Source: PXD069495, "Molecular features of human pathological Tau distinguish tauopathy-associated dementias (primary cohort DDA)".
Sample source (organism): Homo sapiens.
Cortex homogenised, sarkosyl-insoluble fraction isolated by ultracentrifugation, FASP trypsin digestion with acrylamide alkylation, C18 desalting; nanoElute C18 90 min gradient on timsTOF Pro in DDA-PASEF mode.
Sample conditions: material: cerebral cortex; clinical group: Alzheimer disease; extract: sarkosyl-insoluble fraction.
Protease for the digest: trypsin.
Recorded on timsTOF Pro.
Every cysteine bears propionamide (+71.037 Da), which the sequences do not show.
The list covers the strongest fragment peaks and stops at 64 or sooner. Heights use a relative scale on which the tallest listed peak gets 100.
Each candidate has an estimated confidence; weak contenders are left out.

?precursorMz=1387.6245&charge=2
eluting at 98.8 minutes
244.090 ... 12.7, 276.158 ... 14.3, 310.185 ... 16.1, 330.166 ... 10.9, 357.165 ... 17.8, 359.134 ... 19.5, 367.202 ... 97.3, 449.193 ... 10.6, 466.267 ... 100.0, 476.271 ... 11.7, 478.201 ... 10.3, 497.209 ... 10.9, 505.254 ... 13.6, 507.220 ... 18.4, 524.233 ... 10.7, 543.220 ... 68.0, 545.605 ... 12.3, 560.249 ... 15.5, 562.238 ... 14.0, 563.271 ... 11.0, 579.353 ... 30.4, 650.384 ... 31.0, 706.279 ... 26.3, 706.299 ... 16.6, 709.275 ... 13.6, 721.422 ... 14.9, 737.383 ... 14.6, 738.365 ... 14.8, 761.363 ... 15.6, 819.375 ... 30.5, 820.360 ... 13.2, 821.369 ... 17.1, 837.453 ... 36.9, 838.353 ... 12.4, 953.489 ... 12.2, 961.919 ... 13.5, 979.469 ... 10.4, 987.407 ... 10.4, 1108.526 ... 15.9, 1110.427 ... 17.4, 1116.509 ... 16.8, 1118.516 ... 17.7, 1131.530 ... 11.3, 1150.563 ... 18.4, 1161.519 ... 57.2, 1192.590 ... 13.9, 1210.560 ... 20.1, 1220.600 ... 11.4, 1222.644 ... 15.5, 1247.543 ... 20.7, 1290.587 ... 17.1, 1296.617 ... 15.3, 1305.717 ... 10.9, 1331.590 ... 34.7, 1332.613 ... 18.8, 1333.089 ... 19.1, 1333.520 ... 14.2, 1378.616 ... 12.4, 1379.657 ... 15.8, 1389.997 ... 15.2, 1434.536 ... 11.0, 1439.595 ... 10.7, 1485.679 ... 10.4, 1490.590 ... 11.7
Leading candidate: (+43.01)-AGWNAYIDNLMADGTCQDAAIVGYK
Match confidence: uncertain
Observed mass: 2773.234 Da
Peak assignments:
y4 466.267
y3 367.202
b10 1161.519
y6 650.384
b7 819.375
y5 579.353
y20^2 1116.509
b6 706.299
y12 1296.617
y7 721.422
internal ADG 244.090
prec-H2O^2 1378.616